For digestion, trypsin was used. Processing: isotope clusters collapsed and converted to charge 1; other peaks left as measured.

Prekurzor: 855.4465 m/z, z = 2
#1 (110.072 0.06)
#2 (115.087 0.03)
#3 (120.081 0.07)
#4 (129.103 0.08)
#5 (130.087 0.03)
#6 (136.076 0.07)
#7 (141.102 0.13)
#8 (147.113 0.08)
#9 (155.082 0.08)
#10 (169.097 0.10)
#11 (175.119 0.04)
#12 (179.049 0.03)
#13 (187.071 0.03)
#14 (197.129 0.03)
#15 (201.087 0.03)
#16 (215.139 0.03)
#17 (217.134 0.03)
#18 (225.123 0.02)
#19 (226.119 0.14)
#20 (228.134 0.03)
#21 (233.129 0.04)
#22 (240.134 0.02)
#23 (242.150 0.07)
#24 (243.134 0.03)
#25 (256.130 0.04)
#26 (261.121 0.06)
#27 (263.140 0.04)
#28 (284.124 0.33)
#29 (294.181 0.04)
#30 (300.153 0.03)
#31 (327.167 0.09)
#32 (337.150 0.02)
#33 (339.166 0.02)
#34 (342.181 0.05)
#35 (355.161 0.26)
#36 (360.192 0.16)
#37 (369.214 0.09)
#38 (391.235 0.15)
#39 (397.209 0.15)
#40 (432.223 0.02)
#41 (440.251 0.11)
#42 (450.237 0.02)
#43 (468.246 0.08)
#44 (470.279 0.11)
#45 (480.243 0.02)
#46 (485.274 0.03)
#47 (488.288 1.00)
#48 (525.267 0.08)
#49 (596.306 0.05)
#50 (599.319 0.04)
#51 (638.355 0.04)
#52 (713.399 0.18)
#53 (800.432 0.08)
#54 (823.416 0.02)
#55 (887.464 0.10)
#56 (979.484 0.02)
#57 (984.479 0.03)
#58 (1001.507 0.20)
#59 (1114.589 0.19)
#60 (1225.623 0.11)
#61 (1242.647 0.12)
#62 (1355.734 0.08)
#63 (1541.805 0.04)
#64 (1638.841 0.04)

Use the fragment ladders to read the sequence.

The 2+ precursor ion, m/z 855.4465, has neutral mass 1708.878 Da.

y ions read from the C-terminal end; the starting point is water plus a proton (19.018):
y1 147.113: +128.095 = K
y2 294.181: +147.068 = F
y3 391.235: +97.054 = P
y4 488.288: +97.053 = P
y6 713.399: +225.111 = possibly P + Q
y7 800.432: +87.033 = S
y8 887.464: +87.032 = S
y9 1001.507: +114.043 = N
y10 1114.589: +113.082 = L/I
y11 1242.647: +128.058 = Q
y12 1355.734: +113.087 = L/I
y(n) 1541.805: +186.071 = possibly W, or A + D, or E + G
y(n) 1638.841: +97.036 = P
How far from the last y ion to MH+? 71.04 = A

b ladder, starting at 1.007 for a proton, read from the N-terminus:
b2 169.097: +168.090 = possibly A + P
b3 226.119: +57.022 = G
b4 355.161: +129.042 = E
b5 468.246: +113.085 = L/I
b6 596.306: +128.060 = Q

From these steps alone: APGELQLNSS[225.111]PPFK. L = Leu or Ile.

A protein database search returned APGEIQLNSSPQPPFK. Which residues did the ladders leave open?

PQ weighs 225.111, for the gap of 225.111.
Total: 1708.878 Da calculated, 1708.878 Da from the precursor.

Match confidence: secure, 99%
Assigned peaks: imm(F) at 120.081; y_1-H2O at 129.103; y_1-NH3 at 130.087; a_2 at 141.102; y_1 at 147.113; int. PG at 155.082; b_2 at 169.097; int. GE at 187.071; int. EI-CO at 215.139; int. EI-H2O at 225.123; b_3 at 226.119; int. LN at 228.134; int. IQ at 242.150; int. EI at 243.134; int. PGE at 284.124; y_2 at 294.181; int. GEI at 300.153; a_4 at 327.167; b_4-H2O at 337.150; int. PPF at 342.181; b_4 at 355.161; y_3 at 391.235; int. PGEI at 397.209; a_5 at 440.251; b_5-H2O at 450.237; b_5 at 468.246; y_4-H2O at 470.279; y_4 at 488.288; int. PGEIQ at 525.267; b_6 at 596.306; y_5-NH3 at 599.319; int. PGEIQL at 638.355; y_6 at 713.399; y_7 at 800.432; y_8 at 887.464; b_10-H2O at 979.484; y_9-NH3 at 984.479; y_9 at 1001.507; y_10 at 1114.589; y_11-NH3 at 1225.623; y_11 at 1242.647; y_12 at 1355.734; y_14 at 1541.805; y_15 at 1638.841